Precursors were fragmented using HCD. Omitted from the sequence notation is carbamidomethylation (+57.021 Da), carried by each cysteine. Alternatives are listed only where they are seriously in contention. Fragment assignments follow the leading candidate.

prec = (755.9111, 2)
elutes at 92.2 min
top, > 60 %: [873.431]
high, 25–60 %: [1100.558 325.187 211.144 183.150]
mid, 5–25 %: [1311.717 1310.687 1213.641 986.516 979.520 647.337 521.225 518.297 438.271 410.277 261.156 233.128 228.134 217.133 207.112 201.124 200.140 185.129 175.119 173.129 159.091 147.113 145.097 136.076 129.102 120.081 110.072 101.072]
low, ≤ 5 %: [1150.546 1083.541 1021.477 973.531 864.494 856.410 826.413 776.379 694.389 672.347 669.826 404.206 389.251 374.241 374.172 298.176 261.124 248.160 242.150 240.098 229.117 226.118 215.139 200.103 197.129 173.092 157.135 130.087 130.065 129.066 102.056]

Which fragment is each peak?
175.119 [y1], 389.251 [y3], 518.297 [y4], 647.337 [y5], 776.379 [y6], 873.431 [y7], 986.516 [y8], 1100.558 [y9], 1213.641 [y10], 1310.687 [y11], 201.124 [b2], 298.176 [b3], 856.410 [y7-NH3], 1083.541 [y9-NH3], 173.129 [a2], 183.150 [internal LP-CO], 197.129 [internal TL-H2O], 200.140 [internal LN-CO], 211.144 [internal LP], 215.139 [internal TL], 228.134 [internal LN], 325.187 [internal PLN], 438.271 [internal LPLN], 102.056 [imm(E)]

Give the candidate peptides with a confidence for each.
SLPLNLPEEETLR
Confidence: almost certain, 99%
Other possibilities: nothing close

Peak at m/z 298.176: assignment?
m/z 298.176 is assigned as b3, that is, the first 3 residues (SLP), charge 1+.

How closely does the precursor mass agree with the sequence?
The theoretical value, m/z 755.9092, yields a relative error of +2.5 ppm.

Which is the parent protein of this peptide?
C2 domain-containing protein 3 (C2CD3, Q4AC94), residues 2328 to 2340.

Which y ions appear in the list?
y1, y3, y4, y5, y6, y7, y8, y9, y10 and y11.